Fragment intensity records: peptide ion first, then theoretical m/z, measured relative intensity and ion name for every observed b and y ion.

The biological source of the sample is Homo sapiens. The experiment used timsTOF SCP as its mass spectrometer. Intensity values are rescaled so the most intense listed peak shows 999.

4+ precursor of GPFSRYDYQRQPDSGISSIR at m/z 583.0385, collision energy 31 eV
273.145 = 325 "b5++"
288.203 = 247 "y2"
302.150 = 279 "b3"
360.206 = 242 "y7++"
375.235 = 327 "y3"
462.267 = 999 "y4"
545.283 = 224 "b5"
557.751 = 274 "b9++"
575.351 = 113 "y5"
608.326 = 242 "y11++"
632.373 = 146 "y6"
699.831 = 410 "b11++"
708.346 = 141 "b6"
719.405 = 274 "y7"
753.887 = 297 "y13++"
805.871 = 169 "b13++"
811.400 = 294 "y14++"
823.373 = 242 "b7"
834.432 = 60 "y8"
849.387 = 425 "b14++"
877.898 = 390 "b15++"
892.932 = 322 "y15++"
931.484 = 111 "y9"
934.440 = 196 "b16++"
986.437 = 184 "b8"
1059.543 = 166 "y10"

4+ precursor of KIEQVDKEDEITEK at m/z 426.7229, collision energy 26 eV
371.229 = 410 "b3"
377.203 = 999 "y3"
485.764 = 712 "b8++"
490.287 = 575 "y4"
496.251 = 630 "y8++"
499.287 = 547 "b4"
543.277 = 581 "b9++"
598.356 = 486 "b5"
713.383 = 459 "b6"
863.399 = 294 "y7"

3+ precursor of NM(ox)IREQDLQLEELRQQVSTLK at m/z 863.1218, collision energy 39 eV
260.197 = 541 "y2"
361.245 = 999 "y3"
375.170 = 824 "b3"
448.277 = 758 "y4"
531.271 = 491 "b4"
536.827 = 724 "y9++"
547.345 = 599 "y5"
660.313 = 500 "b5"
675.404 = 441 "y6"
788.372 = 799 "b6"
803.462 = 566 "y7"
892.952 = 524 "b14++"
903.399 = 383 "b7"
1070.544 = 191 "b17++"
1114.060 = 907 "b18++"
1221.126 = 691 "b20++"

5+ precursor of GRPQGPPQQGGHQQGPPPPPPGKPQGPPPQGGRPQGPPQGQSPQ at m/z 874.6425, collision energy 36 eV
244.129 = 999 "y2"
331.161 = 721 "y3"
459.220 = 587 "y4"
516.241 = 690 "y5"
663.327 = 602 "b13++"
755.867 = 476 "b15++"
804.393 = 856 "b16++"
838.405 = 983 "y8"
852.919 = 230 "b17++"

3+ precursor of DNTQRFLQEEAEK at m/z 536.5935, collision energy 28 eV
276.155 = 452 "y2"
331.125 = 407 "b3"
347.193 = 706 "y3"
423.714 = 439 "y7++"
459.183 = 274 "b4"
575.299 = 999 "y9++"
605.278 = 305 "y5"
639.328 = 579 "y10++"
689.852 = 884 "y11++"
733.336 = 821 "y6"
762.353 = 426 "b6"
846.420 = 414 "y7"

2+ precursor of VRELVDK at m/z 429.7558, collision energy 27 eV
256.177 = 135 "b2"
262.140 = 414 "y2"
361.208 = 262 "y3"
385.219 = 741 "b3"
474.292 = 327 "y4"
498.303 = 523 "b4"
597.372 = 785 "b5"
603.335 = 384 "y5"
712.399 = 999 "b6"
759.436 = 353 "y6"

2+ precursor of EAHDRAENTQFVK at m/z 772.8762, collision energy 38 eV
338.146 = 398 "b3"
453.173 = 889 "b4"
809.354 = 584 "b7"
865.441 = 999 "y7"
936.479 = 728 "y8"
1092.580 = 440 "y9"
1299.571 = 432 "b11"

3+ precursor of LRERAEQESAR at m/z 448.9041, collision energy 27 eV
246.156 = 337 "y2"
278.172 = 725 "b4++"
333.188 = 706 "y3"
378.212 = 267 "b6++"
399.235 = 821 "b3"
442.241 = 713 "b7++"
462.231 = 439 "y4"
538.260 = 662 "y9++"
590.289 = 496 "y5"
616.311 = 999 "y10++"
719.332 = 471 "y6"
790.369 = 388 "y7"
946.470 = 439 "y8"

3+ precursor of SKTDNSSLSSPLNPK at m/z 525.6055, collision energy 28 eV
244.166 = 329 "y2"
284.676 = 699 "y5++"
317.182 = 352 "b3"
328.192 = 531 "y6++"
358.208 = 751 "y3"
360.662 = 970 "b7++"
471.293 = 439 "y4"
504.236 = 647 "b10++"
546.252 = 670 "b5"
568.345 = 999 "y5"
633.284 = 612 "b6"
655.377 = 641 "y6"
666.326 = 554 "b13++"
720.316 = 214 "b7"
742.409 = 959 "y7"
855.493 = 323 "y8"
920.432 = 612 "b9"
942.525 = 445 "y9"

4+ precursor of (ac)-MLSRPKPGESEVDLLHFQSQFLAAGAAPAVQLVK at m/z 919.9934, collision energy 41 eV
586.392 = 379 "y5"
754.482 = 652 "y7"
896.556 = 883 "y9"
953.578 = 999 "y10"
1095.652 = 231 "y12"
1208.736 = 410 "y13"
1235.115 = 652 "b21++"

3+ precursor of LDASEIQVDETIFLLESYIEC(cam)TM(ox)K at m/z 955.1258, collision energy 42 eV
300.155 = 289 "b3"
387.187 = 811 "b4"
516.230 = 320 "b5"
629.314 = 999 "b6"
757.373 = 526 "b7"
960.417 = 767 "y7"
1118.032 = 622 "y18++"
1174.574 = 228 "y19++"

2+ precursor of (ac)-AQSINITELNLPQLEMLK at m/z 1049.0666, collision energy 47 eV
242.114 = 260 "b2"
260.197 = 155 "y2"
329.146 = 402 "b3"
391.237 = 164 "y3"
442.230 = 718 "b4"
520.280 = 490 "y4"
556.273 = 387 "b5"
633.364 = 234 "y5"
669.357 = 999 "b6"
761.423 = 104 "y6"
770.404 = 260 "b7"
858.475 = 503 "y7"
899.447 = 140 "b8"
971.559 = 161 "y8"
1012.531 = 133 "b9"
1085.602 = 273 "y9"
1126.574 = 119 "b10"
1198.686 = 129 "y10"
1239.658 = 88 "b11"
1327.729 = 104 "y11"
1428.777 = 148 "y12"
1655.904 = 15 "y14"

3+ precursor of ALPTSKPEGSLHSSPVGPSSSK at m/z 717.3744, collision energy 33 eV
234.145 = 642 "y2"
383.229 = 437 "b4"
408.209 = 589 "y4"
505.262 = 443 "y5"
535.267 = 933 "y11++"
562.283 = 536 "y6"
653.344 = 688 "b13++"
661.352 = 522 "y7"
758.404 = 417 "y8"
776.884 = 688 "y16++"
794.920 = 596 "b16++"
824.451 = 516 "b8"
840.931 = 999 "y17++"
845.436 = 642 "y9"
881.473 = 384 "b9"
884.447 = 443 "y18++"
932.468 = 715 "y10"
983.497 = 509 "y20++"
1081.589 = 179 "b11"